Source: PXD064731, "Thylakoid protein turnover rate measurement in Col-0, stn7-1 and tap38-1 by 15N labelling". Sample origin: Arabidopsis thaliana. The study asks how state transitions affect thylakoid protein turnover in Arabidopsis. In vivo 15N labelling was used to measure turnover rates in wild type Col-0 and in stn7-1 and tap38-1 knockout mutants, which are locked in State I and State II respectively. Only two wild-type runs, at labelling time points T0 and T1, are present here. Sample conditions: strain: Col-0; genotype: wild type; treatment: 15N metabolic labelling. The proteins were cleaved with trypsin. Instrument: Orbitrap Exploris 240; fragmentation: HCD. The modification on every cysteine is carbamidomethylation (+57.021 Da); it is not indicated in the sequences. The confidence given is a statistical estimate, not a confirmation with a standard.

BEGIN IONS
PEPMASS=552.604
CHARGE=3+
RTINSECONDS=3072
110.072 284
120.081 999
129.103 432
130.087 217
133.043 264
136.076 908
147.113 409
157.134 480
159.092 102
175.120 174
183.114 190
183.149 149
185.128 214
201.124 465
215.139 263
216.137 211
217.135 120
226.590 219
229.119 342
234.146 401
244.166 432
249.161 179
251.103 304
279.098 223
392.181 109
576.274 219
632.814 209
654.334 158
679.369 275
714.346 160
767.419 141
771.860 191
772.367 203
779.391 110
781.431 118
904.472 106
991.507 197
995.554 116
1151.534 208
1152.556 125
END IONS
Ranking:
1. IDYLCSHLCFLSK, very strong
PTMs: only the fixed ones; Elemental formula: C74H114N18O21S2; Share of listed intensity explained: 69%; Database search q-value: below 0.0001; Neutral mass: 1654.790 Da
Assigned peaks: 120.081 [F immonium], 136.076 [Y immonium], 201.124 [a2], 129.103 [y1-H2O], 147.113 [y1], 234.146 [y2], 229.119 [b2], 251.103 [int DY-CO], 110.072 [H immonium], 133.043 [C(cam) immonium], 279.098 [int DY], 576.274 [y9^2+], 130.087 [y1-NH3], 216.137 [y2-H2O], 632.814 [y10^2+], 1151.534 [y9], 772.367 [y12^2+ isotope], 991.507 [y8], 771.860 [y12^2+], 714.346 [y11^2+], 654.334 [y5], 767.419 [y6], 392.181 [b3], 904.472 [y7]